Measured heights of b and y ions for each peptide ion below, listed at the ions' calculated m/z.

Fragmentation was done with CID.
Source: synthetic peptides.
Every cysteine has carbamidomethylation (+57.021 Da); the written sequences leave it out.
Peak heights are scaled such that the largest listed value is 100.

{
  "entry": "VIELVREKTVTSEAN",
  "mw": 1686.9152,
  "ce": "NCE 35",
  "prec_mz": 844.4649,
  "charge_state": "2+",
  "peaks": [[333.140, 1, "y3+"], [342.202, 13, "b3+"], [420.173, 3, "y4+"], [425.219, 2, "y8++"], [455.286, 15, "b4+"], [484.300, 2, "b8++"], [489.741, 2, "y9++"], [521.220, 14, "y5+"], [534.824, 3, "b9++"], [554.355, 9, "b5+"], [567.791, 3, "y10++"], [584.358, 5, "b10++"], [617.325, 6, "y11++"], [620.289, 5, "y6+"], [634.882, 9, "b11++"], [673.867, 27, "y12++"], [678.398, 12, "b12++"], [710.456, 29, "b6+"], [721.336, 13, "y7+"], [738.389, 19, "y13++"], [742.920, 29, "b13++"], [778.438, 46, "b14++"], [794.931, 9, "y14++"], [839.499, 3, "b7+"], [967.594, 74, "b8+"], [978.474, 7, "y9+"], [1068.641, 18, "b9+"], [1134.575, 10, "y10+"], [1167.710, 100, "b10+"], [1233.643, 7, "y11+"], [1268.757, 14, "b11+"], [1346.727, 3, "y12+"], [1355.789, 3, "b12+"], [1475.770, 4, "y13+"]]
}

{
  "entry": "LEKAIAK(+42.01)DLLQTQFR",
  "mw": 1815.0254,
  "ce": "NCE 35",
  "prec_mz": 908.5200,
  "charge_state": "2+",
  "peaks": [[322.187, 11, "y2+"], [371.229, 5, "b3+"], [442.266, 21, "b4+"], [450.246, 13, "y3+"], [456.263, 1, "b8++"], [551.294, 60, "y4+"], [555.350, 27, "b5+"], [626.387, 21, "b6+"], [631.349, 1, "y10++"], [633.377, 1, "b11++"], [679.352, 67, "y5+"], [683.901, 3, "b12++"], [687.891, 2, "y11++"], [723.409, 1, "y12++"], [747.930, 2, "b13++"], [787.457, 35, "y13++"], [792.436, 45, "y6+"], [796.493, 44, "b7+"], [821.464, 1, "b14++"], [851.978, 10, "y14++"], [905.520, 2, "y7+"], [1020.547, 67, "y8+"], [1024.604, 26, "b9+"], [1137.688, 40, "b10+"], [1190.653, 53, "y9+"], [1261.690, 100, "y10+"], [1265.746, 33, "b11+"], [1366.794, 12, "b12+"], [1374.774, 36, "y11+"], [1445.811, 28, "y12+"], [1494.853, 8, "b13+"], [1573.906, 1, "y13+"], [1641.921, 7, "b14+"]]
}

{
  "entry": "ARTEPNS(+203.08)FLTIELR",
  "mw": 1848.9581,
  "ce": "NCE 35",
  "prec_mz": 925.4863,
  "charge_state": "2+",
  "peaks": [[288.203, 28, "y2+"], [329.193, 3, "b3+"], [417.246, 3, "y3+"], [458.236, 30, "b4+"], [530.330, 3, "y4+"], [631.377, 8, "y5+"], [669.331, 4, "b6+"], [744.461, 7, "y6+"], [889.968, 4, "y13++"], [891.530, 6, "y7+"], [1106.511, 3, "b8+"], [1181.641, 5, "y8+"], [1219.595, 5, "b9+"], [1320.643, 4, "b10+"], [1392.737, 67, "y10+"], [1433.727, 6, "b11+"], [1521.780, 5, "y11+"], [1562.770, 100, "b12+"], [1622.827, 16, "y12+"], [1675.854, 19, "b13+"]]
}

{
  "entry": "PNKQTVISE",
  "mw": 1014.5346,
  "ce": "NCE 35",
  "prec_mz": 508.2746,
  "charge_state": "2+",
  "peaks": [[148.060, 5, "y1+"], [212.103, 8, "b2+"], [235.092, 61, "y2+"], [334.690, 2, "b6++"], [340.198, 9, "b3+"], [348.177, 20, "y3+"], [391.232, 8, "b7++"], [434.748, 16, "b8++"], [447.245, 5, "y4+"], [459.748, 1, "y8++"], [468.257, 13, "b4+"], [548.293, 4, "y5+"], [569.304, 10, "b5+"], [668.373, 45, "b6+"], [676.351, 4, "y6+"], [781.457, 100, "b7+"], [804.446, 16, "y7+"], [868.489, 12, "b8+"], [918.489, 11, "y8+"]]
}

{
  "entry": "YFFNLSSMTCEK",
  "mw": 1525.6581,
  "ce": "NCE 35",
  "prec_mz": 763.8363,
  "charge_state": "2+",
  "peaks": [[276.155, 1, "y2+"], [311.139, 12, "b2+"], [436.186, 10, "y3+"], [458.207, 5, "b3+"], [537.234, 22, "y4+"], [572.250, 8, "b4+"], [608.770, 13, "y10++"], [668.274, 31, "y5+"], [682.305, 3, "y11++"], [685.334, 34, "b5+"], [755.306, 54, "y6+"], [772.366, 2, "b6+"], [842.338, 100, "y7+"], [859.398, 2, "b7+"], [955.422, 23, "y8+"], [990.439, 5, "b8+"], [1069.465, 25, "y9+"], [1091.487, 4, "b9+"], [1216.534, 41, "y10+"], [1251.517, 2, "b10+"], [1363.602, 2, "y11+"], [1380.560, 4, "b11+"]]
}